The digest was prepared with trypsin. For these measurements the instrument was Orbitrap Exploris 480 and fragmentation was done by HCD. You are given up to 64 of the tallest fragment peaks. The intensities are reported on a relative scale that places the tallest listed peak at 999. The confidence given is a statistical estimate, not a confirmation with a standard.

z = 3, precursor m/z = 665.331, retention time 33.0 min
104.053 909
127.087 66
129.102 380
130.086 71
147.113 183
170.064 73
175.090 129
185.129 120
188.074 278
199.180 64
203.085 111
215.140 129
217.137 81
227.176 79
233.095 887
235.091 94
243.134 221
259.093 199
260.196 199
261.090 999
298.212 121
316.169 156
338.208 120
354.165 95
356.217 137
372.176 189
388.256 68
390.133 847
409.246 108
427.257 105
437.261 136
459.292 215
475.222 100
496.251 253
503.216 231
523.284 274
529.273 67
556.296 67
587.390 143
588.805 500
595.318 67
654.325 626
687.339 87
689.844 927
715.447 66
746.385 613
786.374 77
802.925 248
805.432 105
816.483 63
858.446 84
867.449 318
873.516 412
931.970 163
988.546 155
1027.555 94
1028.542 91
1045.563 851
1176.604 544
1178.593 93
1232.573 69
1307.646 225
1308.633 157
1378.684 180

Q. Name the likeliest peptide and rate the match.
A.
* MEELLAMMGDGTQKAQLK (very strong, 99%)

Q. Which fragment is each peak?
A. 147.113 -> y1, 260.196 -> y2, 388.256 -> y3, 459.292 -> y4, 587.390 -> y5, 715.447 -> y6, 873.516 -> y8, 437.261 -> y8^2+, 988.546 -> y9, 1045.563 -> y10, 523.284 -> y10^2+, 1176.604 -> y11, 588.805 -> y11^2+, 1307.646 -> y12, 654.325 -> y12^2+, 1378.684 -> y13, 689.844 -> y13^2+, 746.385 -> y14^2+, 802.925 -> y15^2+, 867.449 -> y16^2+, 931.970 -> y17^2+, 261.090 -> b2, 390.133 -> b3, 503.216 -> b4, 687.339 -> b6, 129.102 -> y1-H2O, 130.086 -> y1-NH3, 1027.555 -> y10-H2O, 1028.542 -> y10-NH3, 858.446 -> y16-H2O^2+, 233.095 -> a2, 475.222 -> a4, 175.090 -> internal-AM-CO, 185.129 -> internal-LA, 199.180 -> internal-LL-CO, 203.085 -> internal-AM, 215.140 -> internal-EL-CO, 227.176 -> internal-LL, 243.134 -> internal-EL, 259.093 -> internal-EE, 298.212 -> internal-LLA, 316.169 -> internal-LAM, 338.208 -> internal-ELL-H2O, 354.165 -> internal-EEL-H2O, 356.217 -> internal-ELL, 372.176 -> internal-EEL, 427.257 -> internal-ELLA, 104.053 -> immonium M

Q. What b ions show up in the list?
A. b2, b3, b4 and b6.

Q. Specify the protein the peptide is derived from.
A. Translation initiation factor IF-2 (infB, B2UQQ3), residues 468 to 485.